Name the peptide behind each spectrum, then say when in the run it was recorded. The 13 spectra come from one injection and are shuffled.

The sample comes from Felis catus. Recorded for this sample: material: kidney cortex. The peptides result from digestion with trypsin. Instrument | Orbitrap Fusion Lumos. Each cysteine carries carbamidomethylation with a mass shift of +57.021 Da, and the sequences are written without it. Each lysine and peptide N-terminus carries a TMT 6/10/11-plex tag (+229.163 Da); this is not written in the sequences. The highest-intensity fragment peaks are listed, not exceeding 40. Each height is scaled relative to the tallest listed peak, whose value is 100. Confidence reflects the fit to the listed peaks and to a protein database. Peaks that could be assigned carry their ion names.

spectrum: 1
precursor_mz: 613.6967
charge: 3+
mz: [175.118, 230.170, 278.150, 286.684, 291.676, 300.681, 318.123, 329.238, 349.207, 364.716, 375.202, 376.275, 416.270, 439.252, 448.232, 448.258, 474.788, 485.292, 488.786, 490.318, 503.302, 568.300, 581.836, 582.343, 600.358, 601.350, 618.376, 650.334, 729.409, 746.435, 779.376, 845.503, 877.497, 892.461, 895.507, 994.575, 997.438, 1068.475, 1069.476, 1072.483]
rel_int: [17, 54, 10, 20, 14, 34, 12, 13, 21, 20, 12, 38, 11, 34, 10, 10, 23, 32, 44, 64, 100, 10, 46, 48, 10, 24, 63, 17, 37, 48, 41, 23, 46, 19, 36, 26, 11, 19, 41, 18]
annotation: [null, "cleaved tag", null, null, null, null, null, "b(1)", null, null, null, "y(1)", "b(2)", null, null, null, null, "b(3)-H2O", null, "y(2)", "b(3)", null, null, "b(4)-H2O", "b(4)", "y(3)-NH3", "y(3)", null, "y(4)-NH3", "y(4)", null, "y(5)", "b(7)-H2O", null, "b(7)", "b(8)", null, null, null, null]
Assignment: VSSPPPTVVQQNK
Estimated probability: 99%
RT (min): 49.8

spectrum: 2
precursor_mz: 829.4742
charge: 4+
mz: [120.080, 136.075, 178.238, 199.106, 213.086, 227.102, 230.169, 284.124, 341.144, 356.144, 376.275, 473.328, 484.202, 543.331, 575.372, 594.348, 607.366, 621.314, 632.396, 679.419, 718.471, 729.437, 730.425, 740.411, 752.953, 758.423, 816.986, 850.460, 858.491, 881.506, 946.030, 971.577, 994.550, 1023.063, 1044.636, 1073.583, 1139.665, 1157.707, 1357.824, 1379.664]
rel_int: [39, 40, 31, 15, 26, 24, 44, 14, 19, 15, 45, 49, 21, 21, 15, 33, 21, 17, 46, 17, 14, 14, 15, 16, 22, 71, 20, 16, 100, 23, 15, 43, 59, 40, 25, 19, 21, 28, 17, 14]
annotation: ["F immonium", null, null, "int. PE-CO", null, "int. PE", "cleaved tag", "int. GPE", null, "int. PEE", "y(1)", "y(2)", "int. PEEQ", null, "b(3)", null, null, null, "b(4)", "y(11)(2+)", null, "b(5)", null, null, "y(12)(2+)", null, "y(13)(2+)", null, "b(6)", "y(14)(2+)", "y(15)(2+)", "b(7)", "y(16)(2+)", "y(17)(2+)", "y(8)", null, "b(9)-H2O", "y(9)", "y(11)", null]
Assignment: VVFGPELVSLGPEEQFTVLSLSAGRPK
Estimated probability: 99%
RT (min): 155.9

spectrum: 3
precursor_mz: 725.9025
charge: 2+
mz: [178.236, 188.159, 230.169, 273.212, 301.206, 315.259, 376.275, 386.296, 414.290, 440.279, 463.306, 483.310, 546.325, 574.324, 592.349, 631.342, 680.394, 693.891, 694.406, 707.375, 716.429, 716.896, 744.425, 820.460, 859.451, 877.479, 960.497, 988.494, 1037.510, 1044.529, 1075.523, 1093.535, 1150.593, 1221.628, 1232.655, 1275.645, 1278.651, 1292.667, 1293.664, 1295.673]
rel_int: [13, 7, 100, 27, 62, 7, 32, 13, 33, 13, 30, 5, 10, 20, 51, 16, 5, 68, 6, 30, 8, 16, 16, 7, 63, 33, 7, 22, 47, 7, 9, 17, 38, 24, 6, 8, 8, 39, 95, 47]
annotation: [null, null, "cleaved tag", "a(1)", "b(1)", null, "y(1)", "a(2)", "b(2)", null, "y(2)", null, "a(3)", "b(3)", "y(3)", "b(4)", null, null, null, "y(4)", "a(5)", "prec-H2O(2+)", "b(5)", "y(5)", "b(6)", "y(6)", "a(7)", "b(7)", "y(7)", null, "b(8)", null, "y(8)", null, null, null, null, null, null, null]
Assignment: ALCGLDESK
Estimated probability: 99%
RT (min): 65.9

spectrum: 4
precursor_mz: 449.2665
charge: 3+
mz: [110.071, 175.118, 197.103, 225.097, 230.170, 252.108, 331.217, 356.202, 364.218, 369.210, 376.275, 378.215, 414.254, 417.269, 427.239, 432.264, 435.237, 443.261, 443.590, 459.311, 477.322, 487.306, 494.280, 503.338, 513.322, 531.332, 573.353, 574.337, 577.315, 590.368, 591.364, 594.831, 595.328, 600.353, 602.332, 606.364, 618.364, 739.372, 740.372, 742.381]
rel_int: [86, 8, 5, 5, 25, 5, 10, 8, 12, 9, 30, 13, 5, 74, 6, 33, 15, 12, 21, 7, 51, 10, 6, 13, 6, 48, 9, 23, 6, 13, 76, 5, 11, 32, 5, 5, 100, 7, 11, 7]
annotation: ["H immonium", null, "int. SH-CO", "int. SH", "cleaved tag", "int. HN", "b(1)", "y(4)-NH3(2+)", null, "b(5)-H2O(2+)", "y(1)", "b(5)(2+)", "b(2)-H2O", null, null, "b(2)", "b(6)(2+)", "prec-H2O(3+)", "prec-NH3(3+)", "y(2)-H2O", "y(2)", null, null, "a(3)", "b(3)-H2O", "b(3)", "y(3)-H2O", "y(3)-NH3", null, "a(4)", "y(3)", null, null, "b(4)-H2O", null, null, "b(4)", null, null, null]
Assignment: TTVSHNTK
Estimated probability: 99%
RT (min): 19.3

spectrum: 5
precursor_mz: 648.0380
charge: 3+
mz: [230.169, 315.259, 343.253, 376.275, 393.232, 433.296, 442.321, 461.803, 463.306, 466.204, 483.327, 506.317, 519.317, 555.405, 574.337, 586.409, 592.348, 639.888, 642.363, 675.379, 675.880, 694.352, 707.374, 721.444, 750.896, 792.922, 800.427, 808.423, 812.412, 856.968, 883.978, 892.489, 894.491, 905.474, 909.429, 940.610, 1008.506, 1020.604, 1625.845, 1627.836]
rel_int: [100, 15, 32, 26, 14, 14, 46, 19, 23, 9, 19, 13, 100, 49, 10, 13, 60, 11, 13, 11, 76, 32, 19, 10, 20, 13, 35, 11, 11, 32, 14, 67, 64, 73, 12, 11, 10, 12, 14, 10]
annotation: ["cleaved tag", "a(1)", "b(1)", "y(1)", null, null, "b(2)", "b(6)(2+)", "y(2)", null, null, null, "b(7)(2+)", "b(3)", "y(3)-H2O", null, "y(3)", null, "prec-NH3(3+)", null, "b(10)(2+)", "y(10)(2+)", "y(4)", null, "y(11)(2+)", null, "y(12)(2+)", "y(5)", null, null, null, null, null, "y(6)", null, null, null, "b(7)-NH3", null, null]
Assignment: LVIPNRDPTDESK
Estimated probability: 99%
RT (min): 63.7

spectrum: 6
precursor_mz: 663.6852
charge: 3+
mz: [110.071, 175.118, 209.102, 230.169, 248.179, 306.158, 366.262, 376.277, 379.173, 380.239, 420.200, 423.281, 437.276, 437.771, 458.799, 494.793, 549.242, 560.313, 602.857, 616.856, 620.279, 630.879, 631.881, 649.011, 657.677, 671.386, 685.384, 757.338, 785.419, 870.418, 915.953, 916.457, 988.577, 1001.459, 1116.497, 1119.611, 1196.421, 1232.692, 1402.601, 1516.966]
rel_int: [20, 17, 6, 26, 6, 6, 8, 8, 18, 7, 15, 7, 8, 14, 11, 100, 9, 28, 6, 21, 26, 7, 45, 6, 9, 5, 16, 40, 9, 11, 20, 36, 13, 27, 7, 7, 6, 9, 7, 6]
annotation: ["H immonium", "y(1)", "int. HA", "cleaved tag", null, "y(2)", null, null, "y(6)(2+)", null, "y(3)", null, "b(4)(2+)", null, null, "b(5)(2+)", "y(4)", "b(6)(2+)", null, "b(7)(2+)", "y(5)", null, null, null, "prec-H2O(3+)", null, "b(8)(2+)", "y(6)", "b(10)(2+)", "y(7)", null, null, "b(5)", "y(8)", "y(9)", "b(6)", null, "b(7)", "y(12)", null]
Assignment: KTANDMIHAENMR
Estimated probability: 99%
RT (min): 31.4

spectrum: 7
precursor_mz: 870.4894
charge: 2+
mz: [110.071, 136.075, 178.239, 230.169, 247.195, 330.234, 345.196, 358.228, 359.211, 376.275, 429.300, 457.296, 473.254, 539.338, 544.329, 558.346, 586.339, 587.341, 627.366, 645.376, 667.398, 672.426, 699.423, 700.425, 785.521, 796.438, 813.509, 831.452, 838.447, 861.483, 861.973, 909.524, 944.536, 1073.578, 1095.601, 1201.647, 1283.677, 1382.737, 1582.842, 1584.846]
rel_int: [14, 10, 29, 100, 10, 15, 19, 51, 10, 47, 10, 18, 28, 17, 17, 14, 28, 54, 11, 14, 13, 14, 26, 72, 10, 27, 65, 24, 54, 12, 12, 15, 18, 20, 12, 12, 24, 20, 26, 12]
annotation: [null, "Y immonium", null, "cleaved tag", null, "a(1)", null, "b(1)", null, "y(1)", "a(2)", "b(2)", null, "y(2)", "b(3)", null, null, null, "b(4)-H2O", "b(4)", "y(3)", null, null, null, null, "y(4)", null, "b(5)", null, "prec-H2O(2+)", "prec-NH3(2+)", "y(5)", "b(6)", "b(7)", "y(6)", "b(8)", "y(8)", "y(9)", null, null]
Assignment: QVSTWIEQYK
Estimated probability: 99%
RT (min): 122.9

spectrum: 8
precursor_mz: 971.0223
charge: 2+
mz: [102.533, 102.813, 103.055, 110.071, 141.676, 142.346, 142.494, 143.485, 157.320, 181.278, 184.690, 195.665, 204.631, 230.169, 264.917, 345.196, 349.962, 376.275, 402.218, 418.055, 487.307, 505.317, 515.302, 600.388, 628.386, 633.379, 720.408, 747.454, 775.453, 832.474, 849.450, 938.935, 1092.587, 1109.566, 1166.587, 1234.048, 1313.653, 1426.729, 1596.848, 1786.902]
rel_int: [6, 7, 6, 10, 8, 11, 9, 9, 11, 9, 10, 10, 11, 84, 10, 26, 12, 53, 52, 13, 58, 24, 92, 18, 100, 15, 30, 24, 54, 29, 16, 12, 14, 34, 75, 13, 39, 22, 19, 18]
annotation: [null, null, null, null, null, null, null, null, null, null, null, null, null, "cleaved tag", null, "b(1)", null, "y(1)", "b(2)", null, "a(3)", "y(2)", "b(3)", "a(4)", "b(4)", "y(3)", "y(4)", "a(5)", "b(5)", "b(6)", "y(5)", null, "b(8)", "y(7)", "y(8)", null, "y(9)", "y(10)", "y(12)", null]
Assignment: DGLLFGPYESQEK
Estimated probability: 99%
RT (min): 128.6

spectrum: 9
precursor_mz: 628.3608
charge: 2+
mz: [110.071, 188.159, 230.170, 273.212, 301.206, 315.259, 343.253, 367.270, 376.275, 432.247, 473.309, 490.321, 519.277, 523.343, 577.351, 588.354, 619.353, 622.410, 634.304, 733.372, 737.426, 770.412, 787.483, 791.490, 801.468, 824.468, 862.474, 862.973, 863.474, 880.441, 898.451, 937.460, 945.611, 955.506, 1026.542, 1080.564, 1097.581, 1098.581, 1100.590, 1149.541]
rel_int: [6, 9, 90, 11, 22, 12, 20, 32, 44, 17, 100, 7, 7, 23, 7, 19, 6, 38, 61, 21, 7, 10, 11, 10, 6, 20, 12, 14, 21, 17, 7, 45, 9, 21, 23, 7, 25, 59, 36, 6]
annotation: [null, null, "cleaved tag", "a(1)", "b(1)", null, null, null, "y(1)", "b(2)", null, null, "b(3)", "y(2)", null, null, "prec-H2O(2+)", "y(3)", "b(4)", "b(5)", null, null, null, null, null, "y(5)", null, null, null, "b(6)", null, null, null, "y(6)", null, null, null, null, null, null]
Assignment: AMSDVFK
Estimated probability: 99%
RT (min): 86.5

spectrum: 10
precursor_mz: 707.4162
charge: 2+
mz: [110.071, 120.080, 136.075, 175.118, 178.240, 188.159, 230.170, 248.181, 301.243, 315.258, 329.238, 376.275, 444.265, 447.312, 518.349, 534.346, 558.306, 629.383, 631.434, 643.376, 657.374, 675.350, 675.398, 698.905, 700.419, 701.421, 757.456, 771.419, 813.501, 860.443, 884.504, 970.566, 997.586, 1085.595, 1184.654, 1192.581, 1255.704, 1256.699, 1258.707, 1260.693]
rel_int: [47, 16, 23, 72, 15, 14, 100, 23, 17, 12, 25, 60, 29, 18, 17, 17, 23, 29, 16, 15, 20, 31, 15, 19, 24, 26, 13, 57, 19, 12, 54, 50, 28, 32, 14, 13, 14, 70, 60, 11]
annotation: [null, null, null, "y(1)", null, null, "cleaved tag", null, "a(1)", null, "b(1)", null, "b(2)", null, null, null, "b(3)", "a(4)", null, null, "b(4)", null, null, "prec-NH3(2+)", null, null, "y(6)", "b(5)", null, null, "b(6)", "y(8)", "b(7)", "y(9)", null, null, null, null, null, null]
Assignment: VDNVNIIIER
Estimated probability: 99%
RT (min): 107.1

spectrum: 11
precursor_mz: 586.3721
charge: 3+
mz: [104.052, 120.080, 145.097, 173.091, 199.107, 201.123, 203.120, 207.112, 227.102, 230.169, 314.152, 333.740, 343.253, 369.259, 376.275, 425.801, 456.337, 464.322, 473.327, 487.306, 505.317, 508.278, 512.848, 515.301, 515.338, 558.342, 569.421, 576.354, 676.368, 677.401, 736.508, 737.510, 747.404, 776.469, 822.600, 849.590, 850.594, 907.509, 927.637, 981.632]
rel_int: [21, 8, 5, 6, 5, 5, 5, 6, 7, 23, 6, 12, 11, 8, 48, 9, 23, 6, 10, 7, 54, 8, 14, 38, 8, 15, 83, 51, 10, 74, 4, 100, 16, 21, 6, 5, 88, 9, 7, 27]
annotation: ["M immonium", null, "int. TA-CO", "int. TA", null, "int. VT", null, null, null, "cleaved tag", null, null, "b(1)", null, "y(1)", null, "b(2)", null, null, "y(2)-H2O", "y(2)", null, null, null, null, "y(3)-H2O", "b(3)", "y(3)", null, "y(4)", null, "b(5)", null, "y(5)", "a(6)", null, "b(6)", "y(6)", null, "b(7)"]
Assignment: ILIPALMVTAEK
Estimated probability: 99%
RT (min): 154.3

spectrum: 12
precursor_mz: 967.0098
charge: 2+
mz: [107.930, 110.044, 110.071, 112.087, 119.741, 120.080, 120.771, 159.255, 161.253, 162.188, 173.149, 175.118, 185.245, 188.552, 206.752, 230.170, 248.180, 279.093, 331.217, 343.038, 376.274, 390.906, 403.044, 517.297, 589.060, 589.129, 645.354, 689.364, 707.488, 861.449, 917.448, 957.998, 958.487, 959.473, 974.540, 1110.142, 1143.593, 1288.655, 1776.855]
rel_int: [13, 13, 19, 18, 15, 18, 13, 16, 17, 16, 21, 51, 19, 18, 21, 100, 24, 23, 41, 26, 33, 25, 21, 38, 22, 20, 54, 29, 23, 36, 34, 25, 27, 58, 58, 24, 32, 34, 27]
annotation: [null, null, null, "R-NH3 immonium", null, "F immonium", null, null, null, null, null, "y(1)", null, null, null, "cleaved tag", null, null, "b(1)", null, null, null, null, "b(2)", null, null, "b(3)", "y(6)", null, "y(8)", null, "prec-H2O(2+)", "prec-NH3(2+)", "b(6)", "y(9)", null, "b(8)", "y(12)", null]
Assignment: TWQAQDLATPQAFAR
Estimated probability: 99%
RT (min): 119.7

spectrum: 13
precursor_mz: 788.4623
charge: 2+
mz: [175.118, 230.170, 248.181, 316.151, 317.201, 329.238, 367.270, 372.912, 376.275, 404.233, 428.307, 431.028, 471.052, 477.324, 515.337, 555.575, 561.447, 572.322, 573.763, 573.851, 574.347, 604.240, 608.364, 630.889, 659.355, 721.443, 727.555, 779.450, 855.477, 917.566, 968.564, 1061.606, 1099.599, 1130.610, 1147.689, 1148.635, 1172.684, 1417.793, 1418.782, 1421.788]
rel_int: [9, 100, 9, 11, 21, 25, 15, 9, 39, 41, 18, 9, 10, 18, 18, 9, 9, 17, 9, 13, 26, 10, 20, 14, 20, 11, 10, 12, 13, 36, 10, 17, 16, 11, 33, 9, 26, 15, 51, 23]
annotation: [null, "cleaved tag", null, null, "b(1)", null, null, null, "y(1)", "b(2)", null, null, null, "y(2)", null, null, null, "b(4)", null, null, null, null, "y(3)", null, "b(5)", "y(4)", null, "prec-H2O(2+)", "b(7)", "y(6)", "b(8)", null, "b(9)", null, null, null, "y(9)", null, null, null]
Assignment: SSPASPVLMTK
Estimated probability: 99%
RT (min): 76.2